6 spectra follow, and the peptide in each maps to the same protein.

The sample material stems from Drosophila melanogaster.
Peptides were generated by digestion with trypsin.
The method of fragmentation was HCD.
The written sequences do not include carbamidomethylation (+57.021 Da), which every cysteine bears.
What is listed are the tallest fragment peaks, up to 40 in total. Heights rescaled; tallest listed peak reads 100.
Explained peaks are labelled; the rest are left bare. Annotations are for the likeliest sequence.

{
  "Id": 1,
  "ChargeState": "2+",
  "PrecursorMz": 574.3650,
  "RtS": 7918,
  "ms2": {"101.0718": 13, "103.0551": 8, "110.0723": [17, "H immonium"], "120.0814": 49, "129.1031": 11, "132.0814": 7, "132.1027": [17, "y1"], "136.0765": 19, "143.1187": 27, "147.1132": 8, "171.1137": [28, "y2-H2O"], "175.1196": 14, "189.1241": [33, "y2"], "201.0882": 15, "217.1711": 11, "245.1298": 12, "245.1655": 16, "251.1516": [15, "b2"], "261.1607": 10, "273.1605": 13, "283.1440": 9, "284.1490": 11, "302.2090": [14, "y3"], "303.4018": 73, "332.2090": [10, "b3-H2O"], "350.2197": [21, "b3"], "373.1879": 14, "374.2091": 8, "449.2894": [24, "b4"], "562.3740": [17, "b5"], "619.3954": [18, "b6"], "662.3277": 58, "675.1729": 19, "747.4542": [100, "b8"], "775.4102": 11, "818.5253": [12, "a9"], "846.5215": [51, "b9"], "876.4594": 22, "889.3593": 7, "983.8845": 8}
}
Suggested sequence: HLVVIGAGVIGL
ID confidence: 0.99

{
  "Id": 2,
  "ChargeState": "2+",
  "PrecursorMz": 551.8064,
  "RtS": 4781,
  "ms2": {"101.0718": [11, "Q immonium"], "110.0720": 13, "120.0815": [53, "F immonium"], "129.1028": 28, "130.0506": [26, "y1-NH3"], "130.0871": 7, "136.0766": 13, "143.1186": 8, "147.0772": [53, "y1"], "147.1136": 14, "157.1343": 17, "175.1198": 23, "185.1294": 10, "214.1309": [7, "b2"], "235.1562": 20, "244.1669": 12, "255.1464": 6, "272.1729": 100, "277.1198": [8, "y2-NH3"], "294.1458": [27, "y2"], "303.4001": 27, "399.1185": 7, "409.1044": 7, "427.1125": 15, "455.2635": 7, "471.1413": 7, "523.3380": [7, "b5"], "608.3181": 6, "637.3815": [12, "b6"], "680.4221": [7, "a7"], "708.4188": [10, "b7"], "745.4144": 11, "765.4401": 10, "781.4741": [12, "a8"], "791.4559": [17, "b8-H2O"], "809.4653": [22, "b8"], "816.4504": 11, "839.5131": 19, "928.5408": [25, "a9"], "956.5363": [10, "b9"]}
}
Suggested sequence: GRIPVNATFQ
ID confidence: 0.99

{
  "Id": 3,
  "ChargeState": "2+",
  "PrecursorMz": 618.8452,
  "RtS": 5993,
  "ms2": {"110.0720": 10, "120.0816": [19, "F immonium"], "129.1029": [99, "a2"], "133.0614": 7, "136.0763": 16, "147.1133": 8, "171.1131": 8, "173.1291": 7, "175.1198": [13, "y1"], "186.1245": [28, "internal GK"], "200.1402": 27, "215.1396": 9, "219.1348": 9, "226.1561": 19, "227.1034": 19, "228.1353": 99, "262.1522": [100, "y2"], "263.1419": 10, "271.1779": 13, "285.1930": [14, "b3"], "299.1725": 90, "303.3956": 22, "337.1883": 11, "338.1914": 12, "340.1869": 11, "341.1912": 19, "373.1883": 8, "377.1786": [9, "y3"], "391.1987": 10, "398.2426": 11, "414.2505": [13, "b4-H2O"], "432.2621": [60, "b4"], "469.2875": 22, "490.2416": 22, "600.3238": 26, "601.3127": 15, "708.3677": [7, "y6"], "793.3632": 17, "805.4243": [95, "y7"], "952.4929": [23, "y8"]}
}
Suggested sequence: VGKFPFLAN[Deamidated]SR
ID confidence: 0.99

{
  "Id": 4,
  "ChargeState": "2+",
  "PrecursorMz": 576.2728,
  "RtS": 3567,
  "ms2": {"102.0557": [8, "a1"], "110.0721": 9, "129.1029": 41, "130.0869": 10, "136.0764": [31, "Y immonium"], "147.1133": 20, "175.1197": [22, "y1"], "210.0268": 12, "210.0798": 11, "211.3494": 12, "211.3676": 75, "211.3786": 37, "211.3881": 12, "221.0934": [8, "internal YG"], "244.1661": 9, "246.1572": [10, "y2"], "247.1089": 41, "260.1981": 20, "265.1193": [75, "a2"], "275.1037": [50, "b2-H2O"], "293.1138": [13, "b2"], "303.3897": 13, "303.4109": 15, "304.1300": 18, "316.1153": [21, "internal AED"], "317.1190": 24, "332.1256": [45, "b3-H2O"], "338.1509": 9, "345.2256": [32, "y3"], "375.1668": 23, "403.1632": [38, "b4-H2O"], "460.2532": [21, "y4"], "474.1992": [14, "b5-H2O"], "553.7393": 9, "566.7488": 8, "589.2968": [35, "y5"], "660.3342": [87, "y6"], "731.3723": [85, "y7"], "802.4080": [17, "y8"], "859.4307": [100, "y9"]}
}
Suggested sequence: EYGAAAEDVAR
ID confidence: 0.99

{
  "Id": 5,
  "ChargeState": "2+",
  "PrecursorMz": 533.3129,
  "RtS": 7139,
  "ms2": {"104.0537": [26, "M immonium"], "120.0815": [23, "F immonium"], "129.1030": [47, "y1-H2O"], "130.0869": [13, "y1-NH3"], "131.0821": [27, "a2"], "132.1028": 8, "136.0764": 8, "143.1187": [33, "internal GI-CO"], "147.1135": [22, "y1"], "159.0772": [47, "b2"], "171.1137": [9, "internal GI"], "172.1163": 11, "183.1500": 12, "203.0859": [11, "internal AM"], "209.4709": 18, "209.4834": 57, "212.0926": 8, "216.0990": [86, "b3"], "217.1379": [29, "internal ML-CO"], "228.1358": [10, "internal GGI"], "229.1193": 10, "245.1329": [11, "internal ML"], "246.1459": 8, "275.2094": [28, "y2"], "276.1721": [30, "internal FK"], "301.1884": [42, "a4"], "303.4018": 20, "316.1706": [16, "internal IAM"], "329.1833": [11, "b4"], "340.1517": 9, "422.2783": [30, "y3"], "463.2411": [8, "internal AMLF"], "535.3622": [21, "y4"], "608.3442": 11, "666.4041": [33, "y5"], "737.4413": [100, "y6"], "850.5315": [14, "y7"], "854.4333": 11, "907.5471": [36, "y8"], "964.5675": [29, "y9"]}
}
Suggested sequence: TGGIAMLFKK
ID confidence: 0.99

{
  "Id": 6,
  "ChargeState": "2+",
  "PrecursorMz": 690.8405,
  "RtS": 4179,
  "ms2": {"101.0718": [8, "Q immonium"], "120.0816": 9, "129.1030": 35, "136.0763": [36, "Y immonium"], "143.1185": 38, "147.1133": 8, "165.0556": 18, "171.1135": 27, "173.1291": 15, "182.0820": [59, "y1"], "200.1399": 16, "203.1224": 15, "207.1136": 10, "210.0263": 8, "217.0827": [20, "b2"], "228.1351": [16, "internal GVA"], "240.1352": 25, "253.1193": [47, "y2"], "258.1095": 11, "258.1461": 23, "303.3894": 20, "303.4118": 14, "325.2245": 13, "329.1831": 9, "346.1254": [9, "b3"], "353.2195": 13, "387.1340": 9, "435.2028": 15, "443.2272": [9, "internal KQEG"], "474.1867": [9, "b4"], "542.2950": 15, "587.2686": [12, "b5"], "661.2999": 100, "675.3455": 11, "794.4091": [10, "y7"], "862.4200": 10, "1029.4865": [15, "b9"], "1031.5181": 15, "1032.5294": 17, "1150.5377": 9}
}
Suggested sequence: SEEQLKQEGVAY
ID confidence: 0.99

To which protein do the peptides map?
Dihydrolipoyl dehydrogenase (Dld, Q9VVL7).

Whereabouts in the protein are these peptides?
TGGIAMLFKK (131-140), HLVVIGAGVIGL (211-222), GRIPVNATFQ (330-339), SEEQLKQEGVAY (400-411), VGKFPFLANSR (413-423), EYGAAAEDVAR (467-477).

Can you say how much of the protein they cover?
The coverage comes to 66 of 504 residues, or 13%.